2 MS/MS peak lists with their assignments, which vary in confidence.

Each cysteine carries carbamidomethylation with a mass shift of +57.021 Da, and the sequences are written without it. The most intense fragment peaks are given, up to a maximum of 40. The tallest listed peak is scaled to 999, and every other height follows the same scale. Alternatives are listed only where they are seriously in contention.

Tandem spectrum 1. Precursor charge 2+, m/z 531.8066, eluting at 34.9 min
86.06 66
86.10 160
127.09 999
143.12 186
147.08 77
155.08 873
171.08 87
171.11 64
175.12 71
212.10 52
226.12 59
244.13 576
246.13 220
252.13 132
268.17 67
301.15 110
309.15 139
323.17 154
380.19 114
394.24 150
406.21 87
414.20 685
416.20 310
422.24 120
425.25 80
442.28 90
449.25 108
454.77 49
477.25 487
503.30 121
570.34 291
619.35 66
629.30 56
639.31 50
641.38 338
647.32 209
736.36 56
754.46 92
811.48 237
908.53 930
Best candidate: GPPGLAGAPGLR - secure
Cleavages seen: 8 of 11
Precursor neutral mass: 1061.599 Da
Residues whose order the peaks leave open: G7-A8, P9-L11
Assignments:
127.09: a2+
908.53: y10+
155.08: b2+
641.38: y7+
570.34: y6+
811.48: y9+
143.12: int(GL-CO)
86.10: L/I immonium
394.24: a5+
309.15: b4+
252.13: b3+
503.30: y11++
422.24: b5+
754.46: y8+
442.28: y4+
425.25: y4-NH3+
175.12: y1+
268.17: int(PGL)
171.11: int(GL)
226.12: int(GAP)
454.77: y10++

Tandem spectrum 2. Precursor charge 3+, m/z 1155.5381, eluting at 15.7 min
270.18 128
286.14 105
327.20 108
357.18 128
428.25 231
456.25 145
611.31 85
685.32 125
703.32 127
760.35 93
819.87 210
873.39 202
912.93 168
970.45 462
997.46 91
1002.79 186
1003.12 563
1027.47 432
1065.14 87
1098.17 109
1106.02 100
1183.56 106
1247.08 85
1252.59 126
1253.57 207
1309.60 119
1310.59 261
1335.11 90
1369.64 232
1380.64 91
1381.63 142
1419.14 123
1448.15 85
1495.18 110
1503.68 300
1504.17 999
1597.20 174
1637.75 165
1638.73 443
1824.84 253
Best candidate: unassigned
Precursor neutral mass: 3463.592 Da

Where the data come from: The sample was taken from Homo sapiens. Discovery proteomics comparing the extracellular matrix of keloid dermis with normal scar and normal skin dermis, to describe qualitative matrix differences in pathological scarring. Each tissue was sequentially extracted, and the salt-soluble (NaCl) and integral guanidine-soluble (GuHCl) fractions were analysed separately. The proteins had been digested by trypsin. Note that the instrument was Q Exactive.